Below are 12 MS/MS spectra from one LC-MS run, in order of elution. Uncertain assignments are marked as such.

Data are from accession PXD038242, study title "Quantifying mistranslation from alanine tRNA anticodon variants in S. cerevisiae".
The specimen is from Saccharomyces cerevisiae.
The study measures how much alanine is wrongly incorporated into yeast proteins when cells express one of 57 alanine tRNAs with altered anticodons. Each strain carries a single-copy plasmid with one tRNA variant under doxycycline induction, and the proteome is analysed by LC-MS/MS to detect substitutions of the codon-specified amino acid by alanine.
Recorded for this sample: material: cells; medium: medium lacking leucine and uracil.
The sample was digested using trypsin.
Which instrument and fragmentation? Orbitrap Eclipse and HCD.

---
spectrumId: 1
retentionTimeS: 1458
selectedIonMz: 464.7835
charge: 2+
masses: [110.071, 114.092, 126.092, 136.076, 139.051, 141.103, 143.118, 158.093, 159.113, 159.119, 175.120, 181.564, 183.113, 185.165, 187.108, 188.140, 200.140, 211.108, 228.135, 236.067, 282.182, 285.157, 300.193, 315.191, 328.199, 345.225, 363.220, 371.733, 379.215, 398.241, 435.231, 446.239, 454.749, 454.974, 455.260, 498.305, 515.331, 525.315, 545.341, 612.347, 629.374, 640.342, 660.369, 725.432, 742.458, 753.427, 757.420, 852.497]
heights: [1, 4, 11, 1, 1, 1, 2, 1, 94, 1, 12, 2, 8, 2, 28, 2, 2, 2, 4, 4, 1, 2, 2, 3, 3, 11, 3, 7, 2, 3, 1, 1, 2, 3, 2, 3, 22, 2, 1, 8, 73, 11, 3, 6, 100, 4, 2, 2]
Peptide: SVK[Acetyl]NLK[Acetyl]R
Conf.: 0.85
What each peak is: 126.092 = imm K(ac)-NH3, 143.118 = imm K(ac), 158.093 = y1-NH3+, 159.113 = a2+, 175.120 = y1+, 187.108 = b2+, 200.140 = NL-CO internal, 228.135 = NL internal, 285.157 = K[Acetyl]N internal, 328.199 = y2-NH3+, 345.225 = y2+, 363.220 = y5-NH3++, 371.733 = y5++, 398.241 = K[Acetyl]NL internal, 725.432 = y5-NH3+, 742.458 = y5+

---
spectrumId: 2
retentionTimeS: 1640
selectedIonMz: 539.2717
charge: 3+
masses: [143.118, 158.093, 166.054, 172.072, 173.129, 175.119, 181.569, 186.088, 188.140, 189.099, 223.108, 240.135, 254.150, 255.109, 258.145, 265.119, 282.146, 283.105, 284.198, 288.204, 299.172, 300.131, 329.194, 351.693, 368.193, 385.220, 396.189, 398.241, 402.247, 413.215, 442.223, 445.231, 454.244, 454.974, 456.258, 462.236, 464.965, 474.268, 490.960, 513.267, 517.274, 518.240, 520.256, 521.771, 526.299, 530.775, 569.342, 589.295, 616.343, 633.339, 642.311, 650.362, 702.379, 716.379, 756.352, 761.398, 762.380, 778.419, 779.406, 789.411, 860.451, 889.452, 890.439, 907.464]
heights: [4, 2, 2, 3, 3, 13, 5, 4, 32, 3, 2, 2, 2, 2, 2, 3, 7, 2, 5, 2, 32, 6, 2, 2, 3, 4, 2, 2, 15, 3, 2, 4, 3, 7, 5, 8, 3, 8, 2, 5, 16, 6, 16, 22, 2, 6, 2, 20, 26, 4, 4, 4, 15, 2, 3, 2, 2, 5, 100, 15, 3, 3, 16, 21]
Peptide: LK[Acetyl]NDENASLDK[Acetyl]ER
Conf.: 0.90
What each peak is: 143.118 = imm K(ac), 158.093 = y1-NH3+, 175.119 = y1+, 284.198 = b2+, 351.693 = y5++, 398.241 = b3+, 456.258 = y3-H2O+, 474.268 = y3+, 513.267 = b4+, 589.295 = y4+, 642.311 = b5+, 702.379 = y5+, 756.352 = b6+, 789.411 = y6+, 860.451 = y7+

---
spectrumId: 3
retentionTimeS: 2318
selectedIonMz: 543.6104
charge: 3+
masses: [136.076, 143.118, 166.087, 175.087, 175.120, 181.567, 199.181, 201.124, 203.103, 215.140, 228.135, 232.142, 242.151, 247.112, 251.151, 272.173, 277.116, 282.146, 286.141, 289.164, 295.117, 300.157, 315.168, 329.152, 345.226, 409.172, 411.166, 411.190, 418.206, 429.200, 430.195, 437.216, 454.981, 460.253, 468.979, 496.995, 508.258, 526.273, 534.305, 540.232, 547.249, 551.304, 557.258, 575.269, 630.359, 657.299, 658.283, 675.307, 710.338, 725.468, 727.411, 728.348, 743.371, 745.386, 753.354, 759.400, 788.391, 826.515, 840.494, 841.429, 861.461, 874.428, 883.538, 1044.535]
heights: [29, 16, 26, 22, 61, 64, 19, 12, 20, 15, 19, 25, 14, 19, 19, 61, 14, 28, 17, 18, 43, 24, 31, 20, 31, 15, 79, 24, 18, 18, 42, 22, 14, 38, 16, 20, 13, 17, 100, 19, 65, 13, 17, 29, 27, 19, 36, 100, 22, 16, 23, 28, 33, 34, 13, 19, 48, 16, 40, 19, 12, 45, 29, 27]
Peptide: EK[Acetyl]EEK[Acetyl]LLQEENR
Conf.: 0.85
What each peak is: 143.118 = imm K(ac), 175.120 = y1+, 282.146 = b2-H2O+, 289.164 = y2+, 300.157 = b2+, 329.152 = y5-H2O++, 411.190 = b3-H2O+, 418.206 = y3+, 429.200 = b3+, 540.232 = b4-H2O+, 547.249 = y4+, 657.299 = y5-H2O+, 658.283 = y5-NH3+, 675.307 = y5+, 710.338 = b5-H2O+, 728.348 = b5+, 788.391 = y6+, 841.429 = b6+

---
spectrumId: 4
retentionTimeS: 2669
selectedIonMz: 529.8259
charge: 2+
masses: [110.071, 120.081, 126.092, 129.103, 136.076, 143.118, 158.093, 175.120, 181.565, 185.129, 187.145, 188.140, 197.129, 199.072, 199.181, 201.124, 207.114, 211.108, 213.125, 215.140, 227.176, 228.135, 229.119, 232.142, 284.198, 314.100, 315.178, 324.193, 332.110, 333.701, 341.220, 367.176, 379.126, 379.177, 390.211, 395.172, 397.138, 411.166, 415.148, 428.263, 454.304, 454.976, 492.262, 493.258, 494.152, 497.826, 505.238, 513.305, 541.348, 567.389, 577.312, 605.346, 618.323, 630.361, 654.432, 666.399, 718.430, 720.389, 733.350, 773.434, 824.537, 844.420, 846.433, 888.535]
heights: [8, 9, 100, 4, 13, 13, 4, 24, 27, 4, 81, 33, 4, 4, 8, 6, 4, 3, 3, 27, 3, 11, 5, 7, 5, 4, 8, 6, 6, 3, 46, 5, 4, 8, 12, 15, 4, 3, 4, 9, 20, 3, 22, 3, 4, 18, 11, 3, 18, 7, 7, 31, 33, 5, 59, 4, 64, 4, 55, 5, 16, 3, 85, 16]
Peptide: K[Acetyl]K[Acetyl]LLLM[Oxidation]GR
Conf.: 0.90
What each peak is: 126.092 = imm K(ac)-NH3, 143.118 = a1+, 158.093 = y1-NH3+, 175.120 = y1+, 232.142 = y2+, 284.198 = b4++, 315.178 = y3-CH4SO+, 324.193 = b2-NH3+, 341.220 = b2+, 379.177 = y3+, 428.263 = y4-CH4SO+, 454.304 = b3+, 492.262 = y4+, 497.826 = precursor-CH4SO++, 541.348 = y5-CH4SO+, 567.389 = b4+, 605.346 = y5+, 654.432 = y6-CH4SO+, 718.430 = y6+, 824.537 = y7-CH4SO+, 888.535 = y7+

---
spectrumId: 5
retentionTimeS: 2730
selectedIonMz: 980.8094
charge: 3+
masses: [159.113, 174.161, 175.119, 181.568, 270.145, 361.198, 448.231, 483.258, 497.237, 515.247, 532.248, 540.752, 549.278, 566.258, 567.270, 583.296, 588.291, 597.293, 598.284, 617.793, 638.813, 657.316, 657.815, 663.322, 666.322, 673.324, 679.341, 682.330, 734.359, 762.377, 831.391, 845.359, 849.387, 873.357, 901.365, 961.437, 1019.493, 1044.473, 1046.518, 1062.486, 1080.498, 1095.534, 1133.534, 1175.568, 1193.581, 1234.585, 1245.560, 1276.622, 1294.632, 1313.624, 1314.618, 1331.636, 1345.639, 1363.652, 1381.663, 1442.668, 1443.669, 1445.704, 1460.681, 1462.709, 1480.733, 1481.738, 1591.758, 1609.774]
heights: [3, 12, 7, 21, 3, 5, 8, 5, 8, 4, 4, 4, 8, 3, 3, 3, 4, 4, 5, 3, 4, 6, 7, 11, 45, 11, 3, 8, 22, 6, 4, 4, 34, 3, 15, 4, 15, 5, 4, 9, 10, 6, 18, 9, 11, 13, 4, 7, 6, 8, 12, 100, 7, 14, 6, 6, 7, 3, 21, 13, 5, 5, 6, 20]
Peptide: ETNK[Acetyl]PHTETITSVEPTNK[Acetyl]DANTSWR
Conf.: 0.90
What each peak is: 175.119 = y1+, 361.198 = y2+, 448.231 = y3+, 483.258 = TNK[Acetyl]P internal, 497.237 = b4-H2O+, 515.247 = b4+, 532.248 = y4-NH3+, 540.752 = b9++, 549.278 = y4+, 566.258 = PHTET internal, 567.270 = y9++, 588.291 = b10-H2O++, 597.293 = b10++, 598.284 = PTNK[Acetyl]D internal, 617.793 = y10++, 638.813 = b11-H2O++, 657.316 = y11-H2O++, 657.815 = y11-NH3++, 663.322 = y5+, 666.322 = y11++, 679.341 = PHTETI internal, 682.330 = b12-H2O++, 734.359 = y6+, 849.387 = y7+, 961.437 = b8-H2O+, 1019.493 = y8+, 1046.518 = b18++, 1062.486 = b9-H2O+, 1080.498 = b9+, 1133.534 = y9+, 1175.568 = b10-H2O+, 1193.581 = b10+, 1234.585 = y10+, 1276.622 = b11-H2O+, 1294.632 = b11+, 1313.624 = y11-H2O+, 1314.618 = y11-NH3+, 1331.636 = y11+, 1363.652 = b12-H2O+, 1381.663 = b12+, 1442.668 = y12-H2O+, 1443.669 = y12-H2O+ isotope, 1460.681 = y12+, 1462.709 = b13-H2O+, 1480.733 = b13+, 1481.738 = b13+ isotope, 1591.758 = b14-H2O+, 1609.774 = b14+

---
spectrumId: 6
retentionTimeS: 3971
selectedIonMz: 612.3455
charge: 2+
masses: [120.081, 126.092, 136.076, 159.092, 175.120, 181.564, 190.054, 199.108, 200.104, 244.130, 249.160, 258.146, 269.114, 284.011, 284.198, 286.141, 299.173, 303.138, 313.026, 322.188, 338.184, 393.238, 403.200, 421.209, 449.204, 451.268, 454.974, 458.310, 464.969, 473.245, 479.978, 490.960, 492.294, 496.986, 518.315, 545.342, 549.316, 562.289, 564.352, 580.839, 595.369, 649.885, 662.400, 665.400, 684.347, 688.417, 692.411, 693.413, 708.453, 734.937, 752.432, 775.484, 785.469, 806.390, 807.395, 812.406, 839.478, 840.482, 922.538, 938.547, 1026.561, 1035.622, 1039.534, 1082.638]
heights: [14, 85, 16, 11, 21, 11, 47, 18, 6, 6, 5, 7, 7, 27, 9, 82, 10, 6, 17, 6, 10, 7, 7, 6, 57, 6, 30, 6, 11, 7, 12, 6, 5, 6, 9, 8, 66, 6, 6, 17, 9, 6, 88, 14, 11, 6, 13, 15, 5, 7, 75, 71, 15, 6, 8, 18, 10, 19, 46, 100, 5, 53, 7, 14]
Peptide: DK[Acetyl]YILGK[Acetyl]FR
Conf.: 0.90
What each peak is: 120.081 = imm F, 126.092 = imm K(ac)-NH3, 136.076 = imm Y, 175.120 = y1+, 258.146 = a2+, 269.114 = b2-NH3+, 284.198 = ILG internal, 286.141 = b2+, 322.188 = y2+, 421.209 = a3+, 449.204 = b3+, 492.294 = y3+, 549.316 = y4+, 562.289 = b4+, 662.400 = y5+, 775.484 = y6+, 938.547 = y7+

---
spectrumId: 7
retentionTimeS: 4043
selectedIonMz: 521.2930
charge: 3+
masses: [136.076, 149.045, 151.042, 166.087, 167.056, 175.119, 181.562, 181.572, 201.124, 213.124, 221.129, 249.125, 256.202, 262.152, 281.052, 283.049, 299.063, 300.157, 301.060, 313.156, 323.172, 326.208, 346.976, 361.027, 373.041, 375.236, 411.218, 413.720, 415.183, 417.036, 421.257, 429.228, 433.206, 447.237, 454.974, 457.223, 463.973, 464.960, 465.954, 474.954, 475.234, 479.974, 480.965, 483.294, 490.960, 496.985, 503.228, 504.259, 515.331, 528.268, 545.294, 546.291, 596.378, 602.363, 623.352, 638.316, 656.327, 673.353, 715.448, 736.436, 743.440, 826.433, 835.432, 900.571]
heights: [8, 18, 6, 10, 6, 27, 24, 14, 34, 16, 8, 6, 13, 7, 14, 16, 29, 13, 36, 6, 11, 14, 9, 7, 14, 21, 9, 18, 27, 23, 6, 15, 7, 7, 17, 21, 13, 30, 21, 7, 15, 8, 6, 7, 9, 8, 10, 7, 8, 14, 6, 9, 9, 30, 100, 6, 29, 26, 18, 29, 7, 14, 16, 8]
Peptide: K[Acetyl]EDLQK[Acetyl]ITFLSR
Conf.: 0.85
What each peak is: 175.119 = y1+, 262.152 = y2+, 300.157 = b2+, 375.236 = y3+, 413.720 = b6++, 415.183 = b3+, 528.268 = b4+, 623.352 = y5+, 638.316 = b5-H2O+, 656.327 = b5+, 736.436 = y6+, 826.433 = b6+

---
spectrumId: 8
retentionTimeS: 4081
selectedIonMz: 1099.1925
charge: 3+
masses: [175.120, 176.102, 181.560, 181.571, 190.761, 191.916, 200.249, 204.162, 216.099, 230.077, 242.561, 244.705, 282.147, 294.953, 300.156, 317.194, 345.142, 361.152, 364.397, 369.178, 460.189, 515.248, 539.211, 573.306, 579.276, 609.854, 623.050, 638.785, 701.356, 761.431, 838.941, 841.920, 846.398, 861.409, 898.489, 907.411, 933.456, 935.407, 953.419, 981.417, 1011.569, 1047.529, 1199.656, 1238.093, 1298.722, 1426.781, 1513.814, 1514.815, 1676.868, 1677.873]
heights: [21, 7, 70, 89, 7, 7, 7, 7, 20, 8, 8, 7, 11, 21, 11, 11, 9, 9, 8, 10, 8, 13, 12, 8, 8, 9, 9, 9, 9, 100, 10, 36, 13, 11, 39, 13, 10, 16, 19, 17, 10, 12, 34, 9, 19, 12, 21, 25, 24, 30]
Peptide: TNEK[Acetyl]NDC[Carbamidomethyl]EK[Acetyl]SESIYSQVTSLHPAYIAAR
Conf.: 0.40
What each peak is: 175.120 = y1+, 216.099 = b2+, 317.194 = y3+, 345.142 = b3+, 460.189 = C[Carbamidomethyl]EK[Acetyl] internal, 515.248 = b4+, 761.431 = y7+, 838.941 = y15++, 898.489 = y8+, 1011.569 = y9+, 1199.656 = y11+, 1298.722 = y12+, 1426.781 = y13+, 1513.814 = y14+, 1514.815 = y14+ isotope, 1676.868 = y15+, 1677.873 = y15+ isotope

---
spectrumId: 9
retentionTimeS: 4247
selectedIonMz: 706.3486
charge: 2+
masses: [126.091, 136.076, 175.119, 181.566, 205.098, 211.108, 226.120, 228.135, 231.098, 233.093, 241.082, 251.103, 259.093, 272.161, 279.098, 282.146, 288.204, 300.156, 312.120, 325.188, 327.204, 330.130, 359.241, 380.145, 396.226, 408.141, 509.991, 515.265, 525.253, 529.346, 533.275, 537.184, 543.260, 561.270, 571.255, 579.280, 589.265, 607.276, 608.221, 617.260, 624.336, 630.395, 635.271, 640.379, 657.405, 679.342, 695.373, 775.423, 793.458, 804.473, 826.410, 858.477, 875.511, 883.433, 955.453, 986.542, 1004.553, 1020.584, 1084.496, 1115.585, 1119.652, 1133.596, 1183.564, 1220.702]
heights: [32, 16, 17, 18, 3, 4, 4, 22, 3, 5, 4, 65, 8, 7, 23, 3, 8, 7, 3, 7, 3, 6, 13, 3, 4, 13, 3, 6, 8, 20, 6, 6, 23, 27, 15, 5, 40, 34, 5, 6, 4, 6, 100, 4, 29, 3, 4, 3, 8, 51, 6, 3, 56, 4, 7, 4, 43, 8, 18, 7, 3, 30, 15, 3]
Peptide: GK[Acetyl]VEEFEEVFR picked at isotope +1
Conf.: 0.60
What each peak is: 126.091 = imm K(ac)-NH3, 175.119 = y1+, 211.108 = b2-NH3+, 228.135 = b2+, 327.204 = b3+, 533.275 = y4-NH3+, 679.342 = y5+, 826.410 = y6+, 955.453 = y7+, 1084.496 = y8+, 1183.564 = y9+

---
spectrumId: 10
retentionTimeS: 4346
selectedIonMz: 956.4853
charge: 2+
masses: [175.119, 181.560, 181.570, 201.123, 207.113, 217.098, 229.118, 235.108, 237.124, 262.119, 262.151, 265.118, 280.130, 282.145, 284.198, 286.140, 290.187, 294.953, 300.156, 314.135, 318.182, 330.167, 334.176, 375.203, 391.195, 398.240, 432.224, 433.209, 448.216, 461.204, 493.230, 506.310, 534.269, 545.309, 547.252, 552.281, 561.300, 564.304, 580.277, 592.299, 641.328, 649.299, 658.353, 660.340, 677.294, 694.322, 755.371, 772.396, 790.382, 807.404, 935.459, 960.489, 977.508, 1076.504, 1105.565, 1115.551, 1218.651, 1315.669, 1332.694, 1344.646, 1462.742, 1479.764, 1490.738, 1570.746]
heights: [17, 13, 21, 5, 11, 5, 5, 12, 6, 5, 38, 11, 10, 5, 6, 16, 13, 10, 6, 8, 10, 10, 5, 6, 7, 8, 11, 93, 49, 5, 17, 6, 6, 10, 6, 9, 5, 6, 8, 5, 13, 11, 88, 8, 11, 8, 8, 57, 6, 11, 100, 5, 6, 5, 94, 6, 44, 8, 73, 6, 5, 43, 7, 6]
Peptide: FDK[Acetyl]FNLK[Acetyl]YNPIGESR
Conf.: 0.90
What each peak is: 175.119 = y1+, 235.108 = a2+, 262.119 = FN internal, 262.151 = y2+, 282.145 = IGE-H2O internal, 284.198 = LK[Acetyl] internal, 286.140 = DK[Acetyl] internal, 290.187 = K[Acetyl]F-CO internal, 300.156 = IGE internal, 318.182 = K[Acetyl]F internal, 334.176 = K[Acetyl]Y internal, 375.203 = FNL internal, 391.195 = y3+, 398.240 = NLK[Acetyl] internal, 432.224 = K[Acetyl]FN internal, 433.209 = b3+, 448.216 = y4+, 545.309 = K[Acetyl]FNL internal, 547.252 = DK[Acetyl]FN internal, 552.281 = a4+, 561.300 = y5+, 580.277 = b4+, 641.328 = y6-NH3+, 658.353 = y6+, 677.294 = b5-NH3+, 694.322 = b5+, 755.371 = y7-NH3+, 772.396 = y7+, 790.382 = b6-NH3+, 807.404 = b6+, 935.459 = y8+, 960.489 = b7-NH3+, 977.508 = b7+, 1105.565 = y9+, 1218.651 = y10+, 1315.669 = y11-NH3+, 1332.694 = y11+, 1462.742 = y12-NH3+, 1479.764 = y12+

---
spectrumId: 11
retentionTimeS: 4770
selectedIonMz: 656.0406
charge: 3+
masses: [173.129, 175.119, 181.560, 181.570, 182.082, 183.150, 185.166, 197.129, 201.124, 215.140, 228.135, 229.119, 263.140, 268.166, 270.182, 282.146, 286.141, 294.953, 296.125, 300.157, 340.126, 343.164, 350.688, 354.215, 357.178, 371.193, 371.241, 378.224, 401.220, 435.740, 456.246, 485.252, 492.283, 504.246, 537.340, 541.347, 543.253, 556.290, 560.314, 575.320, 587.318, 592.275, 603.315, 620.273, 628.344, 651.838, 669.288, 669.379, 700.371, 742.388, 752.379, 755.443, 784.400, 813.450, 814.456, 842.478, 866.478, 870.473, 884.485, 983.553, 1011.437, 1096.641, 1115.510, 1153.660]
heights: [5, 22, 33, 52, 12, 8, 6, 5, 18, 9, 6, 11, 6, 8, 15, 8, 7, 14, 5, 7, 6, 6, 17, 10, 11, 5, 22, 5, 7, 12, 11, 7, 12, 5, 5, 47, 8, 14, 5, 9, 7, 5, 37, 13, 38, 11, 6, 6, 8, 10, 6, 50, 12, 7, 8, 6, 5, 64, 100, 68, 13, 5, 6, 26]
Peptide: VK[Acetyl]GEFPIGIVEVDK[Acetyl]PVR
Conf.: 0.55
Other candidates: [Acetyl]-VKGEFPIGIVEVDK[Acetyl]PVR (0.15)
The fragments leave the site open.
What each peak is under the best match: 175.119 = y1+, 197.129 = PV internal, 201.124 = VE-CO internal, 228.135 = K[Acetyl]G internal, 229.119 = VE internal, 268.166 = K[Acetyl]P internal, 270.182 = b2+, 286.141 = DK[Acetyl] internal, 350.688 = b6++, 354.215 = y3-NH3+, 357.178 = K[Acetyl]GE internal, 371.241 = y3+, 378.224 = y6++, 435.740 = b8++, 456.246 = b4+, 492.283 = b9++, 504.246 = K[Acetyl]GEF internal, 541.347 = y4+, 575.320 = a5+, 603.315 = b5+, 700.371 = b6+, 755.443 = y6+, 813.450 = b7+, 842.478 = a8+, 866.478 = y7-H2O+, 870.473 = b8+, 884.485 = y7+, 983.553 = b9+, 1096.641 = y9+, 1153.660 = y10+

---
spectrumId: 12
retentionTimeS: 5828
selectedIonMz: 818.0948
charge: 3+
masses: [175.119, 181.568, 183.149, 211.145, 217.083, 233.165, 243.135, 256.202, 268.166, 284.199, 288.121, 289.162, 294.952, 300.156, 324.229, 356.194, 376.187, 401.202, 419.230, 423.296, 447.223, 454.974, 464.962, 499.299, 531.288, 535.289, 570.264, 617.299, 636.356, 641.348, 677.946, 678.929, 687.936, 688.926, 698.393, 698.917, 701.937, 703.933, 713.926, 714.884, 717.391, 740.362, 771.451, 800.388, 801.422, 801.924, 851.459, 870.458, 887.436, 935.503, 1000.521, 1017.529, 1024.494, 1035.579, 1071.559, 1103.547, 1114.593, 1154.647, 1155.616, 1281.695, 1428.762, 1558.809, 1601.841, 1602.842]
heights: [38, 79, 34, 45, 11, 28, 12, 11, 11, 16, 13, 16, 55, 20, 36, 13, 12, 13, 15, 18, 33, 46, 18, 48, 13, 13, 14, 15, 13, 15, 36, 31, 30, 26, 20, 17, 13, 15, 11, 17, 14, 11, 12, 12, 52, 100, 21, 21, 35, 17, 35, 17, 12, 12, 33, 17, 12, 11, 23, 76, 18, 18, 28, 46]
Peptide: LFDTTFK[Acetyl]EFPIAIFK[Acetyl]EHER
Conf.: 0.80
What each peak is: 175.119 = y1+, 233.165 = a2+, 376.187 = b3+, 419.230 = TFK[Acetyl] internal, 447.223 = FK[Acetyl]E internal, 570.264 = y4+, 641.348 = y10++, 714.884 = y11++, 740.362 = y5+, 887.436 = y6+, 1000.521 = y7+, 1024.494 = b8+, 1071.559 = y8+, 1281.695 = y10+, 1428.762 = y11+